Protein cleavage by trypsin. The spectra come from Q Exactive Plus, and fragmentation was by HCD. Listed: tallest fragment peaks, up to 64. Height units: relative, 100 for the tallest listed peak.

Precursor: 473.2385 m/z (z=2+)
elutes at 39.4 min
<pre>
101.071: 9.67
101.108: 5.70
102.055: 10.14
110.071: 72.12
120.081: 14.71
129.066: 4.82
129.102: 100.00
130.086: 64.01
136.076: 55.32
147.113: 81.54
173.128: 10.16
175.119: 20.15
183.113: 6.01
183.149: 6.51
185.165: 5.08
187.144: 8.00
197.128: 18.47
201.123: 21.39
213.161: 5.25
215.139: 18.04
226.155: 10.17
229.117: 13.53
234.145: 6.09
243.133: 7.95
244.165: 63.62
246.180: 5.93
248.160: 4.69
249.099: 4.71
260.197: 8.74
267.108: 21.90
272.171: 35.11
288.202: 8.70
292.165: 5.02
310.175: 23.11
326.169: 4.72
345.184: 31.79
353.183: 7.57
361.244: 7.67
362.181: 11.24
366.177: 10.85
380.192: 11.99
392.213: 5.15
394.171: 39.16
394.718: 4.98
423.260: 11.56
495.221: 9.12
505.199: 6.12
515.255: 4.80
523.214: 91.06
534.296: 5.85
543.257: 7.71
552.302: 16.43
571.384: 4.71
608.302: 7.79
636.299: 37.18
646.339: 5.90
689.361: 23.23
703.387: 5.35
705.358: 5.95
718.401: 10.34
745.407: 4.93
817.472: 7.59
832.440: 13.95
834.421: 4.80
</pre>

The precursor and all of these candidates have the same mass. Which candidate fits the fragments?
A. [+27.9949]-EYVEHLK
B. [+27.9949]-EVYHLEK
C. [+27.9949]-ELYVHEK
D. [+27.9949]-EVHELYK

Candidate D. The b and y ions that match come to 3 for A, 4 for B, 2 for C and 10 for D.

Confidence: 0.90
What each peak is:
y1-H2O	129.102
b4	523.214
y1	147.113
immonium H	110.071
y1-NH3	130.086
immonium Y	136.076
b3	394.171
b5	636.299
y5^2+	345.184
y5	689.361
y2	310.175
int(HE)	267.108
int(EL-CO)	215.139
y4	552.302
a2	229.117
int(HEL)	380.192
y3	423.260
int(HEL-H2O)	362.181
a3	366.177
immonium E	102.055
a4	495.221
int(EL)	243.133
a5	608.302
int(HELY)	543.257
b4-H2O	505.199
y4-H2O	534.296
immonium K	101.108
y2-H2O	292.165
y6^2+	394.718
int(HE-H2O)	249.099